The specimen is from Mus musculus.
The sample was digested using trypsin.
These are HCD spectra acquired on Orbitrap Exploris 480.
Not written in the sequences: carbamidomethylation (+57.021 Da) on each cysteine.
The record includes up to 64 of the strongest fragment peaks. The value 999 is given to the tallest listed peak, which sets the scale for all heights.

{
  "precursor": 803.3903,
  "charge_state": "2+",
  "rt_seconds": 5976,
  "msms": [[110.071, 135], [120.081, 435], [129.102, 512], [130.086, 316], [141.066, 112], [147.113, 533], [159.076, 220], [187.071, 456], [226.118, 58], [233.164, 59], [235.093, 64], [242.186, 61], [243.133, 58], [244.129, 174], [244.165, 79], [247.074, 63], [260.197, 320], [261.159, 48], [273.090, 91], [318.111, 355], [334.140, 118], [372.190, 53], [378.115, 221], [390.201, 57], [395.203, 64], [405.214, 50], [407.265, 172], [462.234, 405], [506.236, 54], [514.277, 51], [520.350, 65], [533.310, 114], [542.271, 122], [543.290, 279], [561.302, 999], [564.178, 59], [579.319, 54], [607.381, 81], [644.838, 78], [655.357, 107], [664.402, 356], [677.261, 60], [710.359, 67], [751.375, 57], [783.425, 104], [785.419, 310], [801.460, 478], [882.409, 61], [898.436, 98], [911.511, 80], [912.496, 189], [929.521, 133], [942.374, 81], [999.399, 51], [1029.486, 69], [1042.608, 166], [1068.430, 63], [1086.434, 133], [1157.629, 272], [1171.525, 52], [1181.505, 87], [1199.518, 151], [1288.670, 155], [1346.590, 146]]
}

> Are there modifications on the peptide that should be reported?
The answer is no.

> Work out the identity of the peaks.
110.071 (imm. H); 120.081 (imm. F); 129.102 (y1-H2O); 130.086 (y1-NH3); 147.113 (y1); 159.076 (a2); 187.071 (b2); 233.164 (int LF-CO); 242.186 (y2-H2O); 247.074 (int MD); 260.197 (y2); 261.159 (int LF); 318.111 (b3); 378.115 (int MMD); 395.203 (int HGSL); 405.214 (int GSLF); 407.265 (y3); 520.350 (y4); 564.178 (b5); 579.319 (y10^2); 607.381 (y5); 644.838 (y11^2); 664.402 (y6); 677.261 (b6); 710.359 (y12^2); 801.460 (y7); 911.511 (y8-H2O); 912.496 (y8-NH3); 929.521 (y8); 942.374 (b8); 999.399 (b9); 1042.608 (y9); 1068.430 (b10-H2O); 1086.434 (b10); 1157.629 (y10); 1171.525 (a11); 1181.505 (b11-H2O); 1199.518 (b11); 1288.670 (y11); 1346.590 (b12)

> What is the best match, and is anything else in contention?
GEMMDLQHGSLFLK
Est. probability: 99%

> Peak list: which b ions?
b2, b3, b5, b6, b8, b9, b10, b11 and b12.

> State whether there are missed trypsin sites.
No site was missed.